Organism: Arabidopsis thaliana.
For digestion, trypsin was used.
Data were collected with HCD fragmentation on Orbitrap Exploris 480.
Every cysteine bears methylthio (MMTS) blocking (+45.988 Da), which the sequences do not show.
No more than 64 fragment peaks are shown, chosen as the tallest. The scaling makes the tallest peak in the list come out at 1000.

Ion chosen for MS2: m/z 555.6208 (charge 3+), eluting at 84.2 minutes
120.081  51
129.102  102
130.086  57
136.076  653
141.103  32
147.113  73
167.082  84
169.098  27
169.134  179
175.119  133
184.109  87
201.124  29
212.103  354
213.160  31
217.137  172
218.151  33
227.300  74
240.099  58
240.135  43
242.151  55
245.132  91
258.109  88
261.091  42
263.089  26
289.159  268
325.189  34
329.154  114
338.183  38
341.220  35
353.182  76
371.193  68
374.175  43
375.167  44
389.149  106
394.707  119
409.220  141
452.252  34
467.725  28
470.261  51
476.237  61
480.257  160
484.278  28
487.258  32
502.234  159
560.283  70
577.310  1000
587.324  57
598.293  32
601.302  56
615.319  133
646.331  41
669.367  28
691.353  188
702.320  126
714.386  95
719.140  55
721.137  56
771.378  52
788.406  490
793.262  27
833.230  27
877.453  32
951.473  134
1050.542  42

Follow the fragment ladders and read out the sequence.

In neutral form, the 3+ precursor at m/z 555.6208 has a mass of 1663.841 Da.

The y series goes from the C-terminus, and its starting value is water plus a proton (19.018):
y1 175.119: +156.101 = R
y2 338.183: +163.064 = Y
y3 409.220: +71.037 = A
y4 480.257: +71.037 = A
y5 577.310: +97.053 = P
y6 691.353: +114.043 = N
y7 788.406: +97.053 = P
y8 951.473: +163.067 = Y
y9 1050.542: +99.069 = V
Intact peptide (MH+) less the final y ion: 614.31 = an open gap

b ions, from the N-terminus, starting at a proton (1.007):
b2 245.132: +244.125 = a gap that may be F + P, or L/I + M (this step gives no order)
b3 374.175: +129.043 = E
b4 502.234: +128.059 = Q
b5 615.319: +113.085 = L/I
b6 714.386: +99.067 = V
b7 877.453: +163.067 = Y

Putting the steps together: [244.125]EQLVYPNPAAYR. This is not a full sequence. Any L could be I.

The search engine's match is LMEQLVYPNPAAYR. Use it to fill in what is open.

LM accounts for the 244.125 gap (calc. 244.125).
Total: 1663.839 Da calculated, 1663.841 Da from the precursor.

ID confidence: 0.99
Identified fragments:
y1	175.119
y2	338.183
y3	409.220
y4	480.257
y5	577.310
y5^2	289.159
y6	691.353
y7	788.406
y7^2	394.707
y8	951.473
y8^2	476.237
y9	1050.542
b2	245.132
b3	374.175
b4	502.234
b5	615.319
b6	714.386
b7	877.453
y5-17	560.283
y7-17	771.378
y8-17^2	467.725
b5-17	598.293
a2	217.137
a5	587.324
internal PA-28	141.103
internal PA	169.098
internal PN-28	184.109
internal PN	212.103
internal LV	213.160
internal EQ-18	240.099
internal PAA	240.135
internal QL	242.151
internal EQ	258.109
internal ME	261.091
internal QLV	341.220
internal EQL-18	353.182
internal EQL	371.193
internal YPN	375.167
internal MEQ	389.149
internal EQLV	470.261
Imm-Y	136.076